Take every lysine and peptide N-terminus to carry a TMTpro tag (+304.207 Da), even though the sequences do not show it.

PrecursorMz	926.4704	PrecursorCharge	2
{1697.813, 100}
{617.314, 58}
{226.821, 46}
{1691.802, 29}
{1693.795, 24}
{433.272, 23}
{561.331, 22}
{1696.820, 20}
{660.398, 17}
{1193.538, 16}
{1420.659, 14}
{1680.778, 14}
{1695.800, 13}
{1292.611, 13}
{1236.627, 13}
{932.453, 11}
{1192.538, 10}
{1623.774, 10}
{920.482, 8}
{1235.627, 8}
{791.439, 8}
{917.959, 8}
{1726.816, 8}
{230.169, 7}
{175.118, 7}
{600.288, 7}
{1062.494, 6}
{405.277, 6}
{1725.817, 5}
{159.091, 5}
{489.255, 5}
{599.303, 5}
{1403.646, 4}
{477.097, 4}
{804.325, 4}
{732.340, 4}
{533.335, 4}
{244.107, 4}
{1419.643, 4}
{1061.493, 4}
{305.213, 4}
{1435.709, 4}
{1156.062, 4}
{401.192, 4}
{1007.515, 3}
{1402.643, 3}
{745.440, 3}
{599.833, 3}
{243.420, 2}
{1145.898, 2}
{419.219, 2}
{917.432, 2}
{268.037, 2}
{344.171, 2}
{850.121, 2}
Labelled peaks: 175.118: y1; 489.255: y4; 617.314: y5; 732.340: y6; 932.453: y8; 1061.493: y9; 1192.538: y10; 433.272: b1; 561.331: b2; 660.398: b3; 791.439: b4; 920.482: b5; 1007.515: b6; 1235.627: b8; 344.171: y2-NH3; 401.192: y3-NH3; 600.288: y5-NH3; 1402.643: y12-NH3; 405.277: a1; 533.335: a2; 917.959: precursor-NH3^2; 159.091: immonium W; 305.213: intact tag; 1403.646: y12-NH3 iso1
Rank 1: QQVMESLDQAGWR
Confidence: firm, 99%
Theoretical neutral mass: 1850.9270 Da
Precursor mass error: -0.4 ppm
Bond coverage: 10 of 12
Observed mass: 1850.926 Da

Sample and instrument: The protease used was trypsin. Instrument = Orbitrap Fusion Lumos.